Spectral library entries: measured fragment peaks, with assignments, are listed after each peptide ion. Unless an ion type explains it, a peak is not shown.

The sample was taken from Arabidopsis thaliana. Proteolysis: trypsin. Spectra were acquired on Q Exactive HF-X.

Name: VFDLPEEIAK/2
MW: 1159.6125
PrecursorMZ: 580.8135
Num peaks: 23
102.055 5 immonium E
120.081 100 immonium F
129.102 24 y1-H2O
130.087 12 y1-NH3
147.113 16 y1
200.140 5 y2-H2O
201.124 8 y2-NH3
218.150 7 y2
219.149 66 a2
227.102 11 internal PE
247.144 20 b2
263.102 10 internal FD
326.171 7 internal DLP
331.233 9 y3
356.145 34 internal PEE
362.170 43 b3
460.277 10 y4
469.229 20 internal LPEE
540.268 8 internal PEEIA
686.373 56 y6
799.458 14 y7
914.483 32 y8
1061.549 7 y9
Reliability: very strong